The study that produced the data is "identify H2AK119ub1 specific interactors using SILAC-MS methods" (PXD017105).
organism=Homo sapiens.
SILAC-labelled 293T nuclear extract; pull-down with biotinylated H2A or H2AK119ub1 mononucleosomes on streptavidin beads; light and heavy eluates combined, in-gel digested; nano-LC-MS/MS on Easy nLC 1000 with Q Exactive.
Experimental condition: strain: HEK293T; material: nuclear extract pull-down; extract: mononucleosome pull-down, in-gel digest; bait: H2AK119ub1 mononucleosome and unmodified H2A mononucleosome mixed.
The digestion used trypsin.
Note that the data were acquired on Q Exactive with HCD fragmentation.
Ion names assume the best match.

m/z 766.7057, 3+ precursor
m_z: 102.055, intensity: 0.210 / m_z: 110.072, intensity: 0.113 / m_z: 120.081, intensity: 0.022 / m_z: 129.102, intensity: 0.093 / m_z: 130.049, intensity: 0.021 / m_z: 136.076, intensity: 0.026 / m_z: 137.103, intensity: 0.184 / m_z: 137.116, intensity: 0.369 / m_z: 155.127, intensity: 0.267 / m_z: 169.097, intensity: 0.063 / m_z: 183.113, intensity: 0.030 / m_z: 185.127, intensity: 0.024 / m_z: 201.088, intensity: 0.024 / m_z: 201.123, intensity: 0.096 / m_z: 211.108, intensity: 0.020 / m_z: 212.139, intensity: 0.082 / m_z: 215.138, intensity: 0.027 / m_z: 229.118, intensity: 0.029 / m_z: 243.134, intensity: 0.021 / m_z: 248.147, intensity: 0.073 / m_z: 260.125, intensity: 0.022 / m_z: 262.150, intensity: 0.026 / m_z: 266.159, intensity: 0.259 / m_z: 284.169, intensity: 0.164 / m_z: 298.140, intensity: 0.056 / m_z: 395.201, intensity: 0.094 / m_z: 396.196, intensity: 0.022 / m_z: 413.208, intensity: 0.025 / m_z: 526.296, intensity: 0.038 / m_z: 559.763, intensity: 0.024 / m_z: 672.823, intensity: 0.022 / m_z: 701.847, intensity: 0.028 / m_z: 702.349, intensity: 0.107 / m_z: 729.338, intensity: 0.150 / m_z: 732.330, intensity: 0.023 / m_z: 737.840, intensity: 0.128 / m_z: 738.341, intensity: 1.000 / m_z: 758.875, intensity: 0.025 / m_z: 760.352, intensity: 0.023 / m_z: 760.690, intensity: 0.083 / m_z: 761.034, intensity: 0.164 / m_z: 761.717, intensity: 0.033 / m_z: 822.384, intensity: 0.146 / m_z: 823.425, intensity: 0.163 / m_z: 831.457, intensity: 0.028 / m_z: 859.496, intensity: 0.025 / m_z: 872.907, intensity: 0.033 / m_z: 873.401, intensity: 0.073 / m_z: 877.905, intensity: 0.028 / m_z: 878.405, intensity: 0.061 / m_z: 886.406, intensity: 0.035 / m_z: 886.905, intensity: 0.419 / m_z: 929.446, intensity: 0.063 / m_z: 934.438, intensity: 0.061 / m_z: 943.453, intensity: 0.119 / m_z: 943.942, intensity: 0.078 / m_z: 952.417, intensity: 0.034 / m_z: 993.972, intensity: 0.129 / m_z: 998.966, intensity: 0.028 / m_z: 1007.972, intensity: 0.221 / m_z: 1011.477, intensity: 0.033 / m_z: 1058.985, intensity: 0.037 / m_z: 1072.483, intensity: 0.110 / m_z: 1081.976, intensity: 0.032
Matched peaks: 102.055 = a1 | 137.116 = y1-H2O | 155.127 = y1 | 169.097 = internal PA | 201.088 = internal AE | 201.123 = a2 | 211.108 = b2-H2O | 215.138 = internal EL-CO | 229.118 = b2 | 243.134 = internal EL | 266.159 = y2-H2O | 284.169 = y2 | 298.140 = internal PAE | 395.201 = y3-H2O | 413.208 = y3 | 526.296 = y4 | 729.338 = b12-H2O 2+ | 738.341 = b12 2+ | 760.690 = parent-H2O 3+ | 761.034 = parent-NH3 3+ | 822.384 = b14 2+ | 823.425 = y7 | 877.905 = b15-H2O 2+ | 878.405 = b15-NH3 2+ | 886.905 = b15 2+ | 934.438 = b16-H2O 2+ | 943.453 = b16 2+ | 998.966 = b17-H2O 2+ | 1007.972 = b17 2+ | 1072.483 = b18 2+
Proposed peptide: EVER(+10)PVANR(+10)EC(cam)DPAELEEK(+8)
ID confidence: high
Elemental formula: C75[13C]18H152N18[15N]10O36S; Calculated monoisotopic mass: 2297.0952 Da; Error: +0.0 ppm; Share of listed intensity explained: 72%; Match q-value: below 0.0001; Protein: Mediator of DNA damage checkpoint protein 1 (MDC1, Q14676); Residues: 918-936; Protein's organism: Homo sapiens; Order not shown by the fragments: E1-V2, E3-D12, P13-A14